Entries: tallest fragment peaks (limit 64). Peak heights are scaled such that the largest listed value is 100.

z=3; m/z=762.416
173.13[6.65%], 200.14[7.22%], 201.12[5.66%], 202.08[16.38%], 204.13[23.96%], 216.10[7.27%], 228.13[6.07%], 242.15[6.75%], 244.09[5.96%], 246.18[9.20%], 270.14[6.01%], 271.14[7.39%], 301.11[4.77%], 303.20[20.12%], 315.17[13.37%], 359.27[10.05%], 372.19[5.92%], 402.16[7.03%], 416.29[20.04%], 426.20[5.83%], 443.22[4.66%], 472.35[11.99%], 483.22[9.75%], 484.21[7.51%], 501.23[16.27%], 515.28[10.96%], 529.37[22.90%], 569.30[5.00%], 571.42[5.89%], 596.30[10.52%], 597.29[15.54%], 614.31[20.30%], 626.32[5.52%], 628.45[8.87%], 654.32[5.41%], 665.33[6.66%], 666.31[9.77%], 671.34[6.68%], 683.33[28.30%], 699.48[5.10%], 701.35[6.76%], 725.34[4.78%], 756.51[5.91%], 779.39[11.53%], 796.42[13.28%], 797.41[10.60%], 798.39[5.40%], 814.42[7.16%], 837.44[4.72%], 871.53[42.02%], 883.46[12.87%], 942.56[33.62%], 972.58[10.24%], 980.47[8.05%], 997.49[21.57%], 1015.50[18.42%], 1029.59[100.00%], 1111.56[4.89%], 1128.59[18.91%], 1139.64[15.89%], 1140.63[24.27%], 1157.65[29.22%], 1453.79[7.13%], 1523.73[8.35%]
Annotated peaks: 204.13 [y1+], 303.20 [y2+], 416.29 [y3+], 529.37 [y4+], 628.45 [y5+], 871.53 [y7+], 942.56 [y8+], 1029.59 [y9+], 1157.65 [y10+], 271.14 [b3+], 372.19 [b4+], 501.23 [b5+], 614.31 [b6+], 701.35 [b7+], 1015.50 [b10+], 1128.59 [b11+], 1139.64 [y10-H2O+], 1140.63 [y10-NH3+], 1453.79 [y13-H2O+], 483.22 [b5-H2O+], 484.21 [b5-NH3+], 596.30 [b6-H2O+], 597.29 [b6-NH3+], 683.33 [b7-H2O+], 796.42 [b8-H2O+], 797.41 [b8-NH3+], 883.46 [b9-H2O+], 997.49 [b10-H2O+], 1111.56 [b11-NH3+], 173.13 [internal-LS-CO], 200.14 [internal-NL-CO], 201.12 [internal-LS], 202.08 [internal-SN], 216.10 [internal-NT], 228.13 [internal-NL], 242.15 [internal-LQ], 244.09 [internal-DQ], 315.17 [internal-ISN], 443.22 [internal-SNLQ]
Sequence: VGNTELSISNLQSADQVLLVK[+57.0215]
How sure: about even, 60%
Runners-up: VGNTELSISNLQSAD[+57.0215]QVLLVK [less likely, 10%]
These differ only in where the modification sits.

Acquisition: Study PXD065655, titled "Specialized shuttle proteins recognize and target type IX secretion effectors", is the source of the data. The biological material was derived from Flavobacterium johnsoniae. Sample details: strain: CJ1827 (streptomycin-resistant derivative of ATCC 17061); material: cell lysate; medium: Casitone Yeast Extract (CYE); extract: anti-GFP co-immunoprecipitation after DSSO cross-linking. The peptides come from proteins digested with trypsin. The spectra were recorded on Q Exactive Plus. The peak lists were processed by MaxQuant, which moves fragments of known charge to their 1+ m/z.